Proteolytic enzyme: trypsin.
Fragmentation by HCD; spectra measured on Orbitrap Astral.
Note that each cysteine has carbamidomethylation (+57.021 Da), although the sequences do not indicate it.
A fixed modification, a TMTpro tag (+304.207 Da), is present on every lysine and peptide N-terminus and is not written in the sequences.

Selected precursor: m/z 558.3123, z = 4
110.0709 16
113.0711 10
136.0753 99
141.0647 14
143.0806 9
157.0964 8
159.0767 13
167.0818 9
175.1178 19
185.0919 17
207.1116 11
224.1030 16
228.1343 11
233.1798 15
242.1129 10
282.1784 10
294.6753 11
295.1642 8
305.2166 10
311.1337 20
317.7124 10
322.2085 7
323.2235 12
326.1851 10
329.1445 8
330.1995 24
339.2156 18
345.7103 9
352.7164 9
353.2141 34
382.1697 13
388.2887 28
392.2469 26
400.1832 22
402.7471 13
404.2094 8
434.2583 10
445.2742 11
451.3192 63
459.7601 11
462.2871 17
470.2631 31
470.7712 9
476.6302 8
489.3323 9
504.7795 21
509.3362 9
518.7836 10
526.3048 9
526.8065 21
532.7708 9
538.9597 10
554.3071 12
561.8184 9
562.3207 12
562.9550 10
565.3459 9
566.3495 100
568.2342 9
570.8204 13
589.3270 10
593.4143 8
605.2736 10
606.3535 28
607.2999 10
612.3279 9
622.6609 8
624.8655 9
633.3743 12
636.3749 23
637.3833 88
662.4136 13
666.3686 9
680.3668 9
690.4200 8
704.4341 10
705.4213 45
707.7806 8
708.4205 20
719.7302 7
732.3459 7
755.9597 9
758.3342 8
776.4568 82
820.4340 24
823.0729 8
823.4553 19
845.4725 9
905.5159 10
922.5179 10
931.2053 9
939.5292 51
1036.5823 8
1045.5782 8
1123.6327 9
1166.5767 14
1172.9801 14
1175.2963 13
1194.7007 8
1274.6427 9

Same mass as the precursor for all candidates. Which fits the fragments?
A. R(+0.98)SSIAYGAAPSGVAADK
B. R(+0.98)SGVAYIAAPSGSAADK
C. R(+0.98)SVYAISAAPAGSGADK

Candidate B.

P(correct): 0.90
Assignments: 566.35 (y2), 136.08 (imm Y), 637.38 (y3), 776.46 (b5), 451.32 (y1), 939.53 (b6), 705.42 (b4), 353.21 (b4++), 470.26 (b6++), 606.35 (b3), 400.18 (int. PSGSA), 526.81 (b7++), 708.42 (y4), 185.09 (int. PS), 224.10 (int. PSG-H2O), 141.06 (int. SA-H2O), 159.08 (int. SA), 562.32 (b8++), 554.31 (y9++), 228.13 (int. GVA), 294.68 (b3-H2O++), 305.22 (tag ion), 242.11 (int. PSG), 589.33 (b3-NH3), 518.78 (y8++), 143.08 (int. AA), 345.71 (y4-H2O++), 167.08 (int. PS-H2O), 1123.63 (b8), 295.16 (b3-NH3++), 329.14 (int. PSGS), 157.10 (int. GV)